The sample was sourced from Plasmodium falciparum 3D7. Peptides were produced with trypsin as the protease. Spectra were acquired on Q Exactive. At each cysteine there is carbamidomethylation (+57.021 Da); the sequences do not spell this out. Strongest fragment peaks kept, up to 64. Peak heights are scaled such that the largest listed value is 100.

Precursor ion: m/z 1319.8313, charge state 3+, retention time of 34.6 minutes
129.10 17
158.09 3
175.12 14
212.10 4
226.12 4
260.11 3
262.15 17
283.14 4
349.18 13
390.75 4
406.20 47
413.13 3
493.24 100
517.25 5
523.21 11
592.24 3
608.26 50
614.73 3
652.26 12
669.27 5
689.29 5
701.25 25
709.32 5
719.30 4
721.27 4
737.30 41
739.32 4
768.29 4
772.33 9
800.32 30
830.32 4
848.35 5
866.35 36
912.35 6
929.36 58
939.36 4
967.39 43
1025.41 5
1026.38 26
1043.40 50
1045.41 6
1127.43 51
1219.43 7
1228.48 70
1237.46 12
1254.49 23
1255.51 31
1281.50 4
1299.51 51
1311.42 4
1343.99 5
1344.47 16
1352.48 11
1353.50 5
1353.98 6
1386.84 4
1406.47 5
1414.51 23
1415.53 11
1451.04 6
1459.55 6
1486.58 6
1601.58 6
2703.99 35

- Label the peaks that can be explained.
  - 175.12: y1 +R
- 262.15: y2 +S
- 349.18: y3 +S
- 406.20: y4 +G
- 493.24: y5 +S
- 608.26: y6 +D
- 737.30: y7 +E
- 866.35: y8 +E
- 967.39: y9 +T
- 1127.43: y10 +C
- 1228.48: y11 +T
- 614.73: y11++
- 1299.51: y12 +A
- 2703.99: y25
- 1352.48: y25++
- 413.13: b4
- 701.25: b6 +KC
- 800.32: b7 +V
- 929.36: b8 +E
- 1043.40: b9 +N
- 1254.49: b11 +PN
- 158.09: y1-NH3
- 719.30: y7-H2O
- 848.35: y8-H2O
- 1281.50: y12-H2O
- 1343.99: y25-NH3++
- 523.21: b5-H2O
- 912.35: b8-NH3
- 1025.41: b9-H2O
- 1026.38: b9-NH3
- 1237.46: b11-NH3
- 772.33: a7
- 212.10: NP internal
- 260.11: CV internal

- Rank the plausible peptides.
  [-17.0265]-QEGDKCVENPNPTCNENNGGCDADATCTEEDSGSSR, probability 0.99

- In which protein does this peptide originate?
  Merozoite surface protein 1 (MSP1, Q8I0U8), residues 1642 to 1677.

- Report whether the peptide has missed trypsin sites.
  1 skipped, after K5.

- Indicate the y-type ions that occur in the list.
  y1, y2, y3, y4, y5, y6, y7, y8, y9, y10, y11, y12 and y25.